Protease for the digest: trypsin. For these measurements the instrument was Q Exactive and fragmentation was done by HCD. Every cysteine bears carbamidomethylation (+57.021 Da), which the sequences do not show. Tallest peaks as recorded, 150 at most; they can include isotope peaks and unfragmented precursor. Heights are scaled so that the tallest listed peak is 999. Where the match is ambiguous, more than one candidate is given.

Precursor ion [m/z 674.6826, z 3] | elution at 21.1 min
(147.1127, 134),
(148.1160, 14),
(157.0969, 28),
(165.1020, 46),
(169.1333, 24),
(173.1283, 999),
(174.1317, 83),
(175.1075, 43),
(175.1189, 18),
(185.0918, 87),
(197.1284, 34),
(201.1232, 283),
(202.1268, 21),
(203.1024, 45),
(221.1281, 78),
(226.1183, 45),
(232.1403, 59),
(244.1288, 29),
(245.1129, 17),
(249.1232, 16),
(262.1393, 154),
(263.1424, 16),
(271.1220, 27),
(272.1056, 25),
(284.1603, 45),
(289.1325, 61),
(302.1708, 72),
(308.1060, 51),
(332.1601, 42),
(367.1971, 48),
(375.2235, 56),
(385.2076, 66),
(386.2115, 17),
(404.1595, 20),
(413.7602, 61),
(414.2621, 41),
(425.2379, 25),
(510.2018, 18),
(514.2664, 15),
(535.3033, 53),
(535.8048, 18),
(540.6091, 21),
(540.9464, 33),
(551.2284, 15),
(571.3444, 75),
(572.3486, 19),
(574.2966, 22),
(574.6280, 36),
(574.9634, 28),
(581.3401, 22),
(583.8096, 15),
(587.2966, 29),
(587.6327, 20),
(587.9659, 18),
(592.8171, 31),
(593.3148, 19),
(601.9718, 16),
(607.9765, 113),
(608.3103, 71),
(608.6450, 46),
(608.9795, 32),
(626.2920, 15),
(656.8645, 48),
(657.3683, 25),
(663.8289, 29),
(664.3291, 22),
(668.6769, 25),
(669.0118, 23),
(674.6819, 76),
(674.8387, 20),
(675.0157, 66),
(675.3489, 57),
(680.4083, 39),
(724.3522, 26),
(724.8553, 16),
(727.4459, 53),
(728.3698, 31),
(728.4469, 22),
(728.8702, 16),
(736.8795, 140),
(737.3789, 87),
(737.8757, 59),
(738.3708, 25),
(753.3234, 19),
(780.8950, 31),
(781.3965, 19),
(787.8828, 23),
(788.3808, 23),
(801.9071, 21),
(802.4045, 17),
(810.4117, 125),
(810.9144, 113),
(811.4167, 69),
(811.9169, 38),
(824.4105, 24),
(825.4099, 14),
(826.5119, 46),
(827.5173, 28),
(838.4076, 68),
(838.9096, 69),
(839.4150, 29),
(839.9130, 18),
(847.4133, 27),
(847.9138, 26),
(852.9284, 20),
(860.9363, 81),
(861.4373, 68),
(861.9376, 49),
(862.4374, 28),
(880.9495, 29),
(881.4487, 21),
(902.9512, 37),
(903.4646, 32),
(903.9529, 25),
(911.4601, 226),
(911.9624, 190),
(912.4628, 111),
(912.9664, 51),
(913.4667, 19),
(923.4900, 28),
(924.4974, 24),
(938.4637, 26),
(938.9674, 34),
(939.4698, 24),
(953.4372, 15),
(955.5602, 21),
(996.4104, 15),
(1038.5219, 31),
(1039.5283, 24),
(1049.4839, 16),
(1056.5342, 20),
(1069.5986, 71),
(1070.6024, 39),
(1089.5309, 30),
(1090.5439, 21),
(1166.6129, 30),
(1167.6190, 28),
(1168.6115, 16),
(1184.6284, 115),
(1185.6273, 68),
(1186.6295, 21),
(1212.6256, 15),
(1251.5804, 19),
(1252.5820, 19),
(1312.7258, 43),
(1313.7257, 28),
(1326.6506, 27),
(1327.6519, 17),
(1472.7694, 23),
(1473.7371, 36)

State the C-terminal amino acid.
It is lysine (K).

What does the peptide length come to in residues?
It has 17 residues.

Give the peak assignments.
147.1127: y1 +K | 262.1393: y2 +D | 375.2235: y3 +I | 571.3444: y5 +PV | 727.4459: y6 +R | 826.5119: y7 +V | 413.7602: y7²⁺ | 955.5602: y8 +E | 1069.5986: y9 +N | 535.3033: y9²⁺ | 1184.6284: y10 +D | 592.8171: y10²⁺ | 1312.7258: y11 +K | 656.8645: y11²⁺ | 736.8795: y12²⁺ +C | 810.4117: y13²⁺ +F | 860.9363: y14²⁺ +T | 574.2966: y14³⁺ | 911.4601: y15²⁺ +T | 607.9765: y15³⁺ | 201.1232: b2 +SI | 302.1708: b3 +T | 838.4076: b7 | 953.4372: b8 +D | 824.4105: b14²⁺ | 880.9495: b15²⁺ +I | 938.4637: b16²⁺ +D | 244.1288: y2-H2O | 245.1129: y2-NH3 | 1166.6129: y10-H2O | 583.8096: y10-H2O²⁺ | 728.3698: y12-NH3²⁺ | 801.9071: y13-NH3²⁺ | 902.9512: y15-NH3²⁺ | 284.1603: b3-H2O | 385.2076: b4-H2O | 173.1283: a2 | 668.6769: prec-H2O³⁺ | 674.6819: prec³⁺ | 169.1333: internal PV-CO | 175.1075: internal TT-CO | 185.0918: internal TT-H2O | 197.1284: internal PV | 203.1024: internal TT | 221.1281: internal TF-CO | 249.1232: internal TF | 289.1325: internal CK | 308.1060: internal FC | 404.1595: internal CKD | 425.2379: internal PVID | 510.2018: internal TTFC | 551.2284: internal FCKD | 148.1160: y1 13C | 174.1317: a2 13C | 202.1268: b2 13C | 263.1424: y2 13C | 386.2115: b4-H2O 13C | 414.2621: y7²⁺ 13C | 535.8048: y9²⁺ 13C | 572.3486: y5 13C | 574.6280: y14³⁺ 13C | 574.9634: y14³⁺ 13C2 | 593.3148: y10²⁺ 13C | 608.3103: y15³⁺ 13C | 608.6450: y15³⁺ 13C2 | 608.9795: y15³⁺ 13C3 | 657.3683: y11²⁺ 13C | 669.0118: prec-H2O³⁺ 13C | 675.0157: prec³⁺ 13C | 675.3489: prec³⁺ 13C2 | 728.4469: y6 13C | 728.8702: y12-NH3²⁺ 13C | 737.3789: y12²⁺ 13C | 737.8757: y12²⁺ 13C2 | 738.3708: y12²⁺ 13C3 | 802.4045: y13-NH3²⁺ 13C | 810.9144: y13²⁺ 13C | 811.4167: y13²⁺ 13C2 | 811.9169: y13²⁺ 13C3 | 827.5173: y7 13C | 839.4150: b7 13C | 861.4373: y14²⁺ 13C | 861.9376: y14²⁺ 13C2 | 862.4374: y14²⁺ 13C3 | 881.4487: b15²⁺ 13C | 911.9624: y15²⁺ 13C | 912.4628: y15²⁺ 13C2 | 912.9664: y15²⁺ 13C3 | 938.9674: b16²⁺ 13C | 939.4698: b16²⁺ 13C2 | 1070.6024: y9 13C | 1167.6190: y10-H2O 13C | 1185.6273: y10 13C | 1186.6295: y10 13C2 | 1313.7257: y11 13C

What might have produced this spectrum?
SITTFCKDNEVRPVIDK [very high]